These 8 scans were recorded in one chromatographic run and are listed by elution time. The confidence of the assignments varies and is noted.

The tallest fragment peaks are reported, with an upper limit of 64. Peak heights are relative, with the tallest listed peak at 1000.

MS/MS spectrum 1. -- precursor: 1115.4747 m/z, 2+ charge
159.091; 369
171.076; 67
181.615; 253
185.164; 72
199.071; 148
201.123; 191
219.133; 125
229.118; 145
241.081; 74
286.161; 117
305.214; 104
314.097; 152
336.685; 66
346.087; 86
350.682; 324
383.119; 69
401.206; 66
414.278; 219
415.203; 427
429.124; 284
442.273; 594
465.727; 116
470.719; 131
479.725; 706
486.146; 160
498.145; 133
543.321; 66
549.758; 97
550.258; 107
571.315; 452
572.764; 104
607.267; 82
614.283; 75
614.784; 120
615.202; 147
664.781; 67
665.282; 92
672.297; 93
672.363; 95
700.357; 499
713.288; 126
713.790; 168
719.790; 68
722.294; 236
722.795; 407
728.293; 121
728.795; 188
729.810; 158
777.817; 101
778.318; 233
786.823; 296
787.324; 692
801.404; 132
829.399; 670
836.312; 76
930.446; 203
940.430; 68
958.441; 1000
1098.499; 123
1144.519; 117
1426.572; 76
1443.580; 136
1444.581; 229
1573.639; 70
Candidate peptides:
  [TMTpro]-HEEEEWT[Phospho]DDDLVESL, probability 99%
PTMs: a TMTpro tag on the N-terminus and phosphorylation on T7 | Backbone bonds with an ion: 7 of 14
Peak identities:
m/z 219.133: y2
m/z 442.273: b1
m/z 571.315: b2
m/z 700.357: b3
m/z 829.399: b4
m/z 958.441: b5
m/z 1144.519: b6
m/z 201.123: y2-H2O
m/z 940.430: b5-H2O
m/z 614.283: b7-H3PO4^2
m/z 786.823: b10-H3PO4^2
m/z 414.278: a1
m/z 543.321: a2
m/z 672.363: a3
m/z 801.404: a4
m/z 930.446: a5
m/z 346.087: DDD internal
m/z 159.091: imm. W
m/z 305.214: cleaved tag

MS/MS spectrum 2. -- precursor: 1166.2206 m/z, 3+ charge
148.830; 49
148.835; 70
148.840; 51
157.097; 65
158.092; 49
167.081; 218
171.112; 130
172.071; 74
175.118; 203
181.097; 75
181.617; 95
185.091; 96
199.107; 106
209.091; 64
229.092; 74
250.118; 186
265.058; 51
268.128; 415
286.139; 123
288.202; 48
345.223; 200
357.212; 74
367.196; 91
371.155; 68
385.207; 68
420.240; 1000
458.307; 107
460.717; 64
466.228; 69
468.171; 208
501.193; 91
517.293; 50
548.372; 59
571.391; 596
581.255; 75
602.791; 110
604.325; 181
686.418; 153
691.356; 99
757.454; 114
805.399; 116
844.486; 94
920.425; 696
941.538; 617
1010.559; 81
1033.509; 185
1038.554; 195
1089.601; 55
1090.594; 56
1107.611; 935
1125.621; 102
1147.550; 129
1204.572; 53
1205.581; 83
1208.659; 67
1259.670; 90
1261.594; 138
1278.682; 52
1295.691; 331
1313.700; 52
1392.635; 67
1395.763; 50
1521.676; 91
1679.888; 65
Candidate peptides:
  [TMTpro]-DPSSNDINGGMEPTPSTVSTPS[Phospho]PSADLLGLR, probability 98%
PTMs: a TMTpro tag on the N-terminus and phosphorylation on S22 | Backbone bonds with an ion: 22 of 30
Peak identities:
m/z 175.118: y1
m/z 288.202: y2
m/z 345.223: y3
m/z 458.307: y4
m/z 571.391: y5
m/z 686.418: y6
m/z 757.454: y7
m/z 844.486: y8
m/z 941.538: y9
m/z 1205.581: y11
m/z 420.240: b1
m/z 517.293: b2
m/z 604.325: b3
m/z 691.356: b4
m/z 805.399: b5
m/z 920.425: b6
m/z 1033.509: b7
m/z 1147.550: b8
m/z 1204.572: b9
m/z 1261.594: b10
m/z 1392.635: b11
m/z 1521.676: b12
m/z 158.092: y1-NH3
m/z 1010.559: y10-H3PO4
m/z 1107.611: y11-H3PO4
m/z 1208.659: y12-H3PO4
m/z 1295.691: y13-H3PO4
m/z 1679.888: y17-H3PO4
m/z 157.097: PS-CO internal
m/z 167.081: PS-H2O internal
m/z 171.112: LG internal
m/z 172.071: NG internal
m/z 181.097: PT-H2O internal
m/z 185.091: PS internal
m/z 199.107: PT internal
m/z 229.092: NGG internal
m/z 265.058: PS[Phospho] internal
m/z 268.128: TPS-H2O internal
m/z 286.139: TPS internal
m/z 371.155: PSAD internal
m/z 385.207: PSTV internal
m/z 501.193: PSSND internal

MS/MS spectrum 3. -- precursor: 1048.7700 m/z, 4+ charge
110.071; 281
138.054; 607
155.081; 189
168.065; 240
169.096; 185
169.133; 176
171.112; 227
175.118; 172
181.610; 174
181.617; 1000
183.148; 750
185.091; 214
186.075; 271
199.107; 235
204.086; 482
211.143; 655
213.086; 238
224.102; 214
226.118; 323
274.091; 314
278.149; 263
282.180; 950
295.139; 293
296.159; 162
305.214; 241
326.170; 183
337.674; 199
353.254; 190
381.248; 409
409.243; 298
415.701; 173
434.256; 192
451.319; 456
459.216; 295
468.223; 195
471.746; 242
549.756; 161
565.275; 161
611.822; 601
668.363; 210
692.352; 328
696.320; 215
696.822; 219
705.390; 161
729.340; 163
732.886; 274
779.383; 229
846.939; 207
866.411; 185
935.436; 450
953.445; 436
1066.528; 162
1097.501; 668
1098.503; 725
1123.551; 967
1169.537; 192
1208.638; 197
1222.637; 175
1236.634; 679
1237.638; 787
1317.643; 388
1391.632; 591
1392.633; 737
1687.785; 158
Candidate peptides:
  [TMTpro]-ENSGSSSIGIPIAVPTPSPPTIGPAAPGS[Phospho]APGSQYGTMTR, probability 85%
PTMs: a TMTpro tag on the N-terminus and phosphorylation on S29 | Backbone bonds with an ion: 11 of 39
Peak identities:
m/z 175.118: y1
m/z 565.275: y5
m/z 1097.501: y10
m/z 434.256: b1
m/z 692.352: b4
m/z 779.383: b5
m/z 866.411: b6
m/z 953.445: b7
m/z 1066.528: b8
m/z 1123.551: b9
m/z 1236.634: b10
m/z 1391.632: y14-H3PO4
m/z 696.320: y14-H3PO4^2
m/z 1687.785: y18-H3PO4
m/z 935.436: b7-H2O
m/z 1208.638: a10
m/z 226.118: GPA internal
m/z 278.149: PTP-H2O internal
m/z 282.180: PIA internal
m/z 296.159: PTP internal
m/z 381.248: IGIP internal
m/z 409.243: PPTI internal
m/z 305.214: cleaved tag
m/z 696.822: y14-H3PO4^2 iso1
m/z 1098.503: y10 iso1
m/z 1237.638: b10 iso1
m/z 1392.633: y14-H3PO4 iso1

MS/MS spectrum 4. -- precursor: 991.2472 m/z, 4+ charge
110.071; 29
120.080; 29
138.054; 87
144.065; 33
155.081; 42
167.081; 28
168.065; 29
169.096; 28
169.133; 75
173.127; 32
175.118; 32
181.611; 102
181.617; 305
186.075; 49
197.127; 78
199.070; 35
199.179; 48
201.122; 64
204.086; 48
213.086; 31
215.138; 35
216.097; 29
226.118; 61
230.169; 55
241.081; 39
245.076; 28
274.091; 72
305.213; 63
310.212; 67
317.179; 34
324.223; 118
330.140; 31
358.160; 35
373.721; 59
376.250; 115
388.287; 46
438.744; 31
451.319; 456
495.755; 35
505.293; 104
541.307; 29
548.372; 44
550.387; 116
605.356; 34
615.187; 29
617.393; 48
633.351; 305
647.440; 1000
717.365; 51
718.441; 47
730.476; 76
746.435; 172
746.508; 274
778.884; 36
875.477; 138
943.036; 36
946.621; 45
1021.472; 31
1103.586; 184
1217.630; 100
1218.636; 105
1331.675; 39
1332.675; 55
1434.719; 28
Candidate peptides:
  [TMTpro]-AEQIEDINNTGTESASEEGDDS[Phospho]LLITVVPVK[TMTpro], probability 25%
  [TMTpro]-AEQIEDINNTGTESAS[Phospho]EEGDDSLLITVVPVK[TMTpro], probability 20%
  [TMTpro]-AEQIEDINNTGTES[Phospho]ASEEGDDSLLITVVPVK[TMTpro], probability 20%
  [TMTpro]-AEQIEDINNT[Phospho]GTESASEEGDDSLLITVVPVK[TMTpro], probability 15%
Peak identities (top candidate):
m/z 451.319: y1
m/z 550.387: y2
m/z 647.440: y3
m/z 324.223: y3^2
m/z 746.508: y4
m/z 946.621: y6
m/z 376.250: b1
m/z 505.293: b2
m/z 633.351: b3
m/z 746.435: b4
m/z 875.477: b5
m/z 1103.586: b7
m/z 1217.630: b8
m/z 1331.675: b9
m/z 605.356: a3
m/z 718.441: a4
m/z 169.133: VP-CO internal
m/z 173.127: TV-CO internal
m/z 197.127: VP internal
m/z 201.122: TV internal
m/z 215.138: IT internal
m/z 216.097: NT internal
m/z 245.076: ED internal
m/z 330.140: NNT internal
m/z 358.160: IED internal
m/z 305.213: cleaved tag
m/z 1218.636: b8 iso1
m/z 1332.675: b9 iso1

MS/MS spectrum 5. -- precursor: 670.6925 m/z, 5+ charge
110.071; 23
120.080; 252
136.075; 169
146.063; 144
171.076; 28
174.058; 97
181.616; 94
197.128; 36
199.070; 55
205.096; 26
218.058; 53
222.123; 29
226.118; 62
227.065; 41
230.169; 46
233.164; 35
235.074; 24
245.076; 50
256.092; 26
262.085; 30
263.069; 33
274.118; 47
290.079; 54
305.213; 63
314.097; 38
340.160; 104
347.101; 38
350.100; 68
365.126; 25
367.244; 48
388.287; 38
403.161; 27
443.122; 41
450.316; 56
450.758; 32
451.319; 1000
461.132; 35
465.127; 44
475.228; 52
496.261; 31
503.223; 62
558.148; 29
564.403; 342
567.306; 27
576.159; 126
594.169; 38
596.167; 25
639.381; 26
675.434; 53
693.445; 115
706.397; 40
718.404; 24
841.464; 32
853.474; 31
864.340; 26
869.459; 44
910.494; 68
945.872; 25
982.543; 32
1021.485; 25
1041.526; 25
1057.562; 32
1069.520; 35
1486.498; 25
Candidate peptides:
  [Acetyl]-MEDSMDMDM[Oxidation]S[Phospho]PLRPQNYLFGC[Carbamidomethyl]ELK[TMTpro], probability 25%
  [Acetyl]-MEDSM[Oxidation]DMDMS[Phospho]PLRPQNYLFGC[Carbamidomethyl]ELK[TMTpro], probability 25%
  [Acetyl]-MEDSMDM[Oxidation]DMS[Phospho]PLRPQNYLFGC[Carbamidomethyl]ELK[TMTpro], probability 25%
  [Acetyl]-M[Oxidation]EDSMDMDMS[Phospho]PLRPQNYLFGC[Carbamidomethyl]ELK[TMTpro], probability 5%
Peak identities (top candidate):
m/z 451.319: y1
m/z 564.403: y2
m/z 693.445: y3
m/z 853.474: y4
m/z 910.494: y5
m/z 1057.562: y6
m/z 174.058: b1
m/z 675.434: y3-H2O
m/z 146.063: a1
m/z 205.096: FG internal
m/z 218.058: GC[Carbamidomethyl] internal
m/z 226.118: PQ internal
m/z 227.065: ED-H2O internal
m/z 235.074: DM[Oxidation]-CO internal
m/z 245.076: ED internal
m/z 262.085: C[Carbamidomethyl]E-CO internal
m/z 263.069: DM[Oxidation] internal
m/z 290.079: C[Carbamidomethyl]E internal
m/z 340.160: PQN internal
m/z 347.101: GC[Carbamidomethyl]E internal
m/z 365.126: FGC[Carbamidomethyl] internal
m/z 367.244: PLR internal
m/z 403.161: C[Carbamidomethyl]EL internal
m/z 496.261: RPQN internal
m/z 503.223: PQNY internal
m/z 706.397: PLRPQN internal
m/z 120.080: imm. F
m/z 136.075: imm. Y
m/z 305.213: cleaved tag

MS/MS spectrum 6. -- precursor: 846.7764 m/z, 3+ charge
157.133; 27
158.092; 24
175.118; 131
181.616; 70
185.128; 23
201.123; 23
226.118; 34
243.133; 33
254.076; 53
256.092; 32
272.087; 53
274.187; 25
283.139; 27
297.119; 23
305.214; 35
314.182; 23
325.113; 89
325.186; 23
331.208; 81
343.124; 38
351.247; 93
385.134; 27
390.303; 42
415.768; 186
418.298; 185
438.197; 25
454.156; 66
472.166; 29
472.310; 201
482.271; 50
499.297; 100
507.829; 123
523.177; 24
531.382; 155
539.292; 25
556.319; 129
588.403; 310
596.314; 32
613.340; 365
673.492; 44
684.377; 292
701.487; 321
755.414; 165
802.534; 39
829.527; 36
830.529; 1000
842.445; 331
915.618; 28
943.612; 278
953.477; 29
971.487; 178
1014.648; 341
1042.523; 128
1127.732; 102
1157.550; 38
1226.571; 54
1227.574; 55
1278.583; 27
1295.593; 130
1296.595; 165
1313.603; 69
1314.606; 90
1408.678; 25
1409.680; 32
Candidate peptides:
  [TMTpro]-LLGLELALSS[Phospho]DAESAAGGPAGVR, probability 80%
  [TMTpro]-LLGLELALS[Phospho]SDAESAAGGPAGVR, probability 20%
Peak identities (top candidate):
m/z 175.118: y1
m/z 274.187: y2
m/z 331.208: y3
m/z 499.297: y5
m/z 556.319: y6
m/z 613.340: y7
m/z 684.377: y8
m/z 755.414: y9
m/z 842.445: y10
m/z 971.487: y11
m/z 1042.523: y12
m/z 1157.550: y13
m/z 418.298: b1
m/z 531.382: b2
m/z 588.403: b3
m/z 701.487: b4
m/z 830.529: b5
m/z 943.612: b6
m/z 1014.648: b7
m/z 1127.732: b8
m/z 158.092: y1-NH3
m/z 314.182: y3-NH3
m/z 482.271: y5-NH3
m/z 539.292: y6-NH3
m/z 596.314: y7-NH3
m/z 953.477: y11-H2O
m/z 1226.571: y14-H3PO4
m/z 1313.603: y15-H3PO4
m/z 390.303: a1
m/z 673.492: a4
m/z 802.534: a5
m/z 915.618: a6
m/z 157.133: LA-CO internal
m/z 185.128: LA internal
m/z 201.123: LS internal
m/z 226.118: GPA internal
m/z 243.133: LE internal
m/z 283.139: AGGP internal
m/z 325.186: PAGV internal
m/z 305.214: cleaved tag
m/z 1227.574: y14-H3PO4 iso1
m/z 1314.606: y15-H3PO4 iso1

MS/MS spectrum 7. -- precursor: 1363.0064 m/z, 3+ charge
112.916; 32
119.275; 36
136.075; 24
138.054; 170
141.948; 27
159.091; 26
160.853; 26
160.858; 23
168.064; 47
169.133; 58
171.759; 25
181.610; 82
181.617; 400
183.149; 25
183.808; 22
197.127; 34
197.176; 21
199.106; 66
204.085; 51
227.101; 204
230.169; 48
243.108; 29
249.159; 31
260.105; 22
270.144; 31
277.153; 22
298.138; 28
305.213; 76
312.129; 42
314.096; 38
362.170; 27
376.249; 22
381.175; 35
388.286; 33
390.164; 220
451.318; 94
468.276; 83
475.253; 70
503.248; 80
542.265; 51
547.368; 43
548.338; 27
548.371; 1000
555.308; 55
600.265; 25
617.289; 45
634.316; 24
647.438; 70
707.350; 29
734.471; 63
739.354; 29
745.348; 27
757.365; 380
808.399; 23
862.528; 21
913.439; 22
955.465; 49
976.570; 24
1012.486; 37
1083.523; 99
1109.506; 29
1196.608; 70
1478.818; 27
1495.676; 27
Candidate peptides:
  [TMTpro]-YSSDPTGALTEDS[Phospho]IDDTFLPVPEYINQSVPK[TMTpro], probability 40%
  [TMTpro]-YSSDPTGALT[Phospho]EDSIDDTFLPVPEYINQSVPK[TMTpro], probability 25%
  [TMTpro]-YSSDPTGALTEDSIDDT[Phospho]FLPVPEYINQSVPK[TMTpro], probability 20%
Peak identities (top candidate):
m/z 451.318: y1
m/z 548.371: y2
m/z 647.438: y3
m/z 734.471: y4
m/z 862.528: y5
m/z 976.570: y6
m/z 1478.818: y10
m/z 468.276: b1
m/z 555.308: b2
m/z 757.365: b4
m/z 955.465: b6
m/z 1012.486: b7
m/z 1083.523: b8
m/z 1196.608: b9
m/z 739.354: b4-H2O
m/z 169.133: PV-CO internal
m/z 197.127: PV internal
m/z 199.106: PT internal
m/z 227.101: PE internal
m/z 243.108: NQ internal
m/z 249.159: YI-CO internal
m/z 277.153: YI internal
m/z 390.164: PEY internal
m/z 503.248: PEYI internal
m/z 617.289: PEYIN internal
m/z 745.348: PEYINQ internal
m/z 136.075: imm. Y
m/z 305.213: cleaved tag

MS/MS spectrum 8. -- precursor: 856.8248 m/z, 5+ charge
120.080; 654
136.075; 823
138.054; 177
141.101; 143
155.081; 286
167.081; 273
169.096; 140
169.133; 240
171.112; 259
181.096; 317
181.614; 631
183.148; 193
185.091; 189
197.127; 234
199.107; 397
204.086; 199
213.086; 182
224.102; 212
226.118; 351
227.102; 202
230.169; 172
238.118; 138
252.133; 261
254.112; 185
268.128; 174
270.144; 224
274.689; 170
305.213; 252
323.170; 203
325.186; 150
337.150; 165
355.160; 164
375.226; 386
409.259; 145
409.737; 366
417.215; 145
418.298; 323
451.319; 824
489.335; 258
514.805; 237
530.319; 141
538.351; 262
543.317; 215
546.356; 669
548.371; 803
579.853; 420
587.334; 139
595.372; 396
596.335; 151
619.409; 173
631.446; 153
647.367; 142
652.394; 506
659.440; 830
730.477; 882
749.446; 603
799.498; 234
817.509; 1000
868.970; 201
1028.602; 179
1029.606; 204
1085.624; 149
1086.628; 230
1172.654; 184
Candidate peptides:
  [TMTpro]-LAGLASPSSGYSSQSETPTSSFPTAFFSGPLS[Phospho]PGGSK[TMTpro], probability 90%
PTMs: a TMTpro tag on the N-terminus, phosphorylation on S32 and a TMTpro tag on K37 | Backbone bonds with an ion: 11 of 36
Peak identities:
m/z 451.319: y1
m/z 538.351: y2
m/z 595.372: y3
m/z 652.394: y4
m/z 749.446: y5
m/z 375.226: y5^2
m/z 418.298: b1
m/z 489.335: b2
m/z 546.356: b3
m/z 659.440: b4
m/z 730.477: b5
m/z 817.509: b6
m/z 409.737: y6-H3PO4^2
m/z 1028.602: y8-H3PO4
m/z 514.805: y8-H3PO4^2
m/z 1085.624: y9-H3PO4
m/z 543.317: y9-H3PO4^2
m/z 1172.654: y10-H3PO4
m/z 799.498: b6-H2O
m/z 631.446: a4
m/z 155.081: GP internal
m/z 167.081: SP-H2O internal
m/z 171.112: GL internal
m/z 181.096: TP-H2O internal
m/z 185.091: SP internal
m/z 199.107: TP internal
m/z 252.133: PTA-H2O internal
m/z 270.144: PTA internal
m/z 417.215: FPTA internal
m/z 120.080: imm. F
m/z 136.075: imm. Y
m/z 305.213: cleaved tag
m/z 1029.606: y8-H3PO4 iso1

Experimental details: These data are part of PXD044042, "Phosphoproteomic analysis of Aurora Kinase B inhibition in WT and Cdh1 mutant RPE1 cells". organism=Homo sapiens. The digesting enzyme was trypsin. How were the spectra acquired? On Orbitrap Eclipse, using HCD.